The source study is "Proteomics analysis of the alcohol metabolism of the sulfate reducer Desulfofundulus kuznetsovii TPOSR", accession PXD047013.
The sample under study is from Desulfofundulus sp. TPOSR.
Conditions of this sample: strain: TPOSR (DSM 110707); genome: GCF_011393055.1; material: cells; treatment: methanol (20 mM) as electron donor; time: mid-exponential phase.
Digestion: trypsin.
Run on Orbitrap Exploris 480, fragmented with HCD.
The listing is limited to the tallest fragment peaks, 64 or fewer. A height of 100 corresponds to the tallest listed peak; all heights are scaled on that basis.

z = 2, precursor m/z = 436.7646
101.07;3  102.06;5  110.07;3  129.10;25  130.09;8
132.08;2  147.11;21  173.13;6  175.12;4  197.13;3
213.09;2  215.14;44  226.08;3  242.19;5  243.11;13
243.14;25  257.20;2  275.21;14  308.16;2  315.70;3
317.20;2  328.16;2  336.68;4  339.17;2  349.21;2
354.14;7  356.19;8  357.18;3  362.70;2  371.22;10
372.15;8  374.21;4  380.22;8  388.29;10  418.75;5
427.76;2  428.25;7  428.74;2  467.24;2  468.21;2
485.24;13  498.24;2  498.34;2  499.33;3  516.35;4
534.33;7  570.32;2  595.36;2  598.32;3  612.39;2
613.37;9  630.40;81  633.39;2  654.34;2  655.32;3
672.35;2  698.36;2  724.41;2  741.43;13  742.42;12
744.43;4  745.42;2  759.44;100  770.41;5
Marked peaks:
y1	147.11
y2	275.21
y3	388.29
y4	516.35
y5	630.40
y5++	315.70
y6	759.44
y6++	380.22
b2	243.14
b3	357.18
b4	485.24
b5	598.32
y1-H2O	129.10
y1-NH3	130.09
y2-H2O	257.20
y4-H2O	498.34
y4-NH3	499.33
y5-NH3	613.37
y6-H2O	741.43
y6-NH3	742.42
y6-H2O++	371.22
b3-H2O	339.17
b4-NH3	468.21
a2	215.14
prec-H2O++	427.76
prec-NH3++	428.25
int LK	242.19
int NQ	243.11
int ENQ-H2O	354.14
int NQL	356.19
int ENQ	372.15
immonium Q	101.07
immonium E	102.06
Putative peptide: LENQLKK
Certainty: low, 60%
Competing matches: ELNQLKK (very low, 10%); another sequence or form (very low, 30%)
Precursor neutral mass: 871.515 Da